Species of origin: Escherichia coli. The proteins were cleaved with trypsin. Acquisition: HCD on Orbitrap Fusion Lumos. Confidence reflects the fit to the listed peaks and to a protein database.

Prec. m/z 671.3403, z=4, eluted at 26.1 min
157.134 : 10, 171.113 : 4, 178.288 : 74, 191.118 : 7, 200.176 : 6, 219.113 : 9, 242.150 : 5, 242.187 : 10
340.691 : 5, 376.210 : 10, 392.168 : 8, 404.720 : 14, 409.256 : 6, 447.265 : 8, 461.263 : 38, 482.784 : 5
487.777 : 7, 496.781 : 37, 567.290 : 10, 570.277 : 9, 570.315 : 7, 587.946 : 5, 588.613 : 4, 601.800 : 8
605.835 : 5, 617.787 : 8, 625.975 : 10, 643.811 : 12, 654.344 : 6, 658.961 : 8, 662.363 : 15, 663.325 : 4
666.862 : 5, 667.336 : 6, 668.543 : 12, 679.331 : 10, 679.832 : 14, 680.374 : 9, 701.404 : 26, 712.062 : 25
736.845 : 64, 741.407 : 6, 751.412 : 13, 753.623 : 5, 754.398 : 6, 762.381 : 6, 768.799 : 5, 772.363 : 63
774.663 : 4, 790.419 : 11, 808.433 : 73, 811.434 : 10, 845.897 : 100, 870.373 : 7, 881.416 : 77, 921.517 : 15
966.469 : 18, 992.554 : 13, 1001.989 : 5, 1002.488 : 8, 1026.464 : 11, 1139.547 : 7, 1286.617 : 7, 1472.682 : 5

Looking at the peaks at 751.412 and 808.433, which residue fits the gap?
The observed gap, 57.021, agrees with the residue mass of glycine (G), 57.021.

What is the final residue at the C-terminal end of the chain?
Lysine, i.e. K.

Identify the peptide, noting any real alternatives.
VHSAATIAGIAFAN(+0.98)AFLGVC(+57.02)HSMAHK (prob. 0.98)

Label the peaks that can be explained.
171.113 (internal GI), 191.118 (internal AF-CO), 219.113 (internal AF), 242.150 (internal IAG), 340.691 (b(7) 2+), 376.210 (b(8) 2+), 404.720 (b(9) 2+), 461.263 (b(10) 2+), 487.777 (b(11)-H2O 2+), 496.781 (b(11) 2+), 567.290 (b(6)), 570.277 (y(10) 2+), 570.315 (b(12) 2+), 587.946 (y(16) 3+), 605.835 (b(13) 2+), 643.811 (y(11) 2+), 654.344 (b(14)-H2O 2+), 662.363 (b(7)-H2O), 679.331 (y(12) 2+), 679.832 (y(12) 2+ isotope), 680.374 (b(7)), 736.845 (y(13) 2+), 751.412 (b(8)), 772.363 (y(14) 2+), 790.419 (b(9)-H2O), 808.433 (b(9)), 845.897 (y(15) 2+), 870.373 (y(7)), 881.416 (y(16) 2+), 921.517 (b(10)), 966.469 (y(18) 2+), 992.554 (b(11)), 1001.989 (y(19) 2+), 1002.488 (y(19) 2+ isotope), 1026.464 (y(9)), 1139.547 (y(10)), 1286.617 (y(11)), 1472.682 (y(13))

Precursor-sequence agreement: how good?
The error is +4.3 ppm, given a calculated m/z of 671.3374.

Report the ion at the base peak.
Peak m/z 845.897 -> y(15) 2+: the last 15 residues (FANAFLGVCHSMAHK), charge 2+.